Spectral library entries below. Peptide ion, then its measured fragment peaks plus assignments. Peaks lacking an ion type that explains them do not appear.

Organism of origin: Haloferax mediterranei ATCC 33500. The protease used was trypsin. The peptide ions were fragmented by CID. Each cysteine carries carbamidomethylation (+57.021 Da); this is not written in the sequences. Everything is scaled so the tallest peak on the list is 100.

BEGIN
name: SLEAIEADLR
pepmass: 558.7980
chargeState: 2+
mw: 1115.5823
           m/z  Rel. Int. (%)            Ion
============================================
        84.045             10     imm. E-H2O
        86.097             26       imm. L/I
        88.039              7         imm. D
       173.128            100            a2+
       175.120             10            y1+
       201.123             74            b2+
       202.124             11    b2+ isotope
       243.131             12    internal-LE
       288.203             39            y2+
       330.164             40            b3+
       383.189              9        b4-H2O+
       401.205             36            b4+
       403.232              6            y3+
       450.219              6       y8-NH3++
       458.739              7           y8++
       474.265             23            y4+
       486.290              8            a5+
       514.283              6            b5+
       549.790              6 precursor-H2O++
       586.276              4        y5-NH3+
       603.310             45            y5+
       716.393             47            y6+
       787.428             28            y7+
       916.477             26            y8+
END
Probability: 99%